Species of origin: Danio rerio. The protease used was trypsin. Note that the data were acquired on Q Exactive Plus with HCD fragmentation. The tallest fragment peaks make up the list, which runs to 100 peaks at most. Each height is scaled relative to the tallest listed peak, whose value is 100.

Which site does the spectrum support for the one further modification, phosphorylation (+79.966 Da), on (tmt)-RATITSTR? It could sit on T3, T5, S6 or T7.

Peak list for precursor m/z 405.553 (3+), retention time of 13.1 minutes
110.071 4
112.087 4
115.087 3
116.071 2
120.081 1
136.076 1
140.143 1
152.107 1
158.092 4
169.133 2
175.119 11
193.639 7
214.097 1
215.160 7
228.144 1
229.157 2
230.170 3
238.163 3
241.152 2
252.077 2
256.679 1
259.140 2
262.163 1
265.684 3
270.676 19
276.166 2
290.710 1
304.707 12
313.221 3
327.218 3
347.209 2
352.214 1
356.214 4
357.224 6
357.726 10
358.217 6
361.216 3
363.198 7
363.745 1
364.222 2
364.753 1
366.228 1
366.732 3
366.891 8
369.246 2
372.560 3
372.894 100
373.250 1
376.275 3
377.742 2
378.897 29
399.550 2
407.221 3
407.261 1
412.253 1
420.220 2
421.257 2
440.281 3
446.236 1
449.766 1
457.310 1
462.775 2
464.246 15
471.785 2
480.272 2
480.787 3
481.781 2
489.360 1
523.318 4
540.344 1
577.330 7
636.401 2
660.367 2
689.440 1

There is a fit between y(4)+ at 464.246 and y(5)+ at 577.330 and T3, and none between y(4)+ at 464.246 and y(5)+ at 577.330 and T5. What is seen for y(3)+ at 363.198, y(4)+ at 464.246 and y(5)+ at 577.330 fits T3 and does not fit S6. When tested against y(3)+ at 363.198, y(4)+ at 464.246 and y(5)+ at 577.330, the placement at T3 holds and the placement at T7 does not. site: T3 | peptide: (tmt)-RAT(ph)ITSTR.

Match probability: 99%
Peak assignments:
mz,ion
112.087,immonium R-NH3
158.092,y(1)-NH3+
175.119,y(1)+
193.639,b(1)++
229.157,b(2)++
230.170,whole tag
259.140,y(2)-NH3+
270.676,b(3)-H3PO4++
276.166,y(2)+
327.218,b(4)-H3PO4++
363.198,y(3)+
372.894,prec-H3PO4+++
377.742,b(5)-H3PO4++
399.550,prec-H2O+++
421.257,b(6)-H3PO4++
440.281,b(2)-NH3+
446.236,y(4)-H2O+
457.310,b(2)+
464.246,y(4)+
471.785,b(7)-H3PO4++
540.344,b(3)-H3PO4+
577.330,y(5)+
660.367,y(6)-H3PO4+